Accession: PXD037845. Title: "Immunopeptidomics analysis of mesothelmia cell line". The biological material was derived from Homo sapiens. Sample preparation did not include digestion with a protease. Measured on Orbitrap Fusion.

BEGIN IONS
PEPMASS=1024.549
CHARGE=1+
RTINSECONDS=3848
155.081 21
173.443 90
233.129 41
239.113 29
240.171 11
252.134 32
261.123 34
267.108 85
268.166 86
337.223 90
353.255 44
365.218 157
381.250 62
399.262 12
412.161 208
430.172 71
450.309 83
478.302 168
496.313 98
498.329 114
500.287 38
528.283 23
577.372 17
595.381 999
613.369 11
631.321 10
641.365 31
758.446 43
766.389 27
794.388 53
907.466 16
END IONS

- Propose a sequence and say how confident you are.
  HEYPPGLLV
P(correct): 0.99
Close rivals: none

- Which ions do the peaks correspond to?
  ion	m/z
y6+	595.381
internal PPGLL	478.302
internal PPGL	365.218
y5+	498.329
internal PGL	268.166
b2+	267.108
b3+	430.172
internal PGLL	381.250
b7+	794.388
y7+	758.446
internal YP-CO	233.129
internal YP	261.123
internal PPG	252.134
a2+	239.113
a7+	766.389
internal PG	155.081
b8+	907.466